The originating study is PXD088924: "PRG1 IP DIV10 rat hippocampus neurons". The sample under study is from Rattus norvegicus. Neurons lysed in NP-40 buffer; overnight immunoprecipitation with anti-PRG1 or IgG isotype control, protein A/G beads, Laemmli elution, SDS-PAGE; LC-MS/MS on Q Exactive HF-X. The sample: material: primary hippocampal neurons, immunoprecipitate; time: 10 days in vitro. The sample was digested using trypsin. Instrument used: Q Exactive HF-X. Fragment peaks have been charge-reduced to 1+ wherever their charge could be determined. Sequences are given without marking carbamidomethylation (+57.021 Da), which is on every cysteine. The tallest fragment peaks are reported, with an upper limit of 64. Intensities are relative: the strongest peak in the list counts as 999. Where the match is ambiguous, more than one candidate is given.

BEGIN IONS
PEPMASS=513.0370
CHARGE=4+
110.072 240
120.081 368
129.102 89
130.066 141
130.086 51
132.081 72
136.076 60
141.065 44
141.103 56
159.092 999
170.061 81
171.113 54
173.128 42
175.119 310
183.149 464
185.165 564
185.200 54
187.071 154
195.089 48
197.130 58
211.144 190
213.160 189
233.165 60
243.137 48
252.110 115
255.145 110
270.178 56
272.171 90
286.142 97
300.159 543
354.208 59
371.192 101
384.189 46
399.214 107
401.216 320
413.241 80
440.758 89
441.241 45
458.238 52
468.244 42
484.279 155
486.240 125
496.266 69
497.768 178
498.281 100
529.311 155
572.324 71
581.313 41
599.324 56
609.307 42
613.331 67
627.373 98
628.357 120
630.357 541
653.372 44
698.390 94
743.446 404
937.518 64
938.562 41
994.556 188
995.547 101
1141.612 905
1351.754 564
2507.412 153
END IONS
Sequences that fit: {"VLGELWPLFGGHLTKPER": 0.99}
Modified residues: none
Elemental formula: C97H149N25O24
Calculated monoisotopic mass: 2048.1207 Da
Precursor error: -0.9 ppm
Explained intensity: 71%
Backbone bonds with an ion: 12 of 17
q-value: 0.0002
Protein: ATP-binding cassette sub-family D member 3 (Abcd3, P16970)
Location: 485-502
Organism: Rattus norvegicus
Order not fixed by the main ion series: V1-L2, E4-W6, P7-L8, P16-E17
Peak identities:
ion	m/z
Imm-H	110.072
Imm-F	120.081
Imm-W	159.092
int LG	171.113
y1	175.119
int PL-CO	183.149
a2	185.165
int GE	187.071
int GH	195.089
int PL	211.144
b2	213.160
int EL	243.137
int GGH	252.110
b3	270.178
y3-NH3	384.189
y3	401.216
int LGEL	413.241
y7++	440.758
int GELW	486.240
y9++	497.768
y4	529.311
y5-NH3	613.331
y5	630.357
b6	698.390
y6	743.446
y8	937.518
y9	994.556
y10	1141.612
y12	1351.754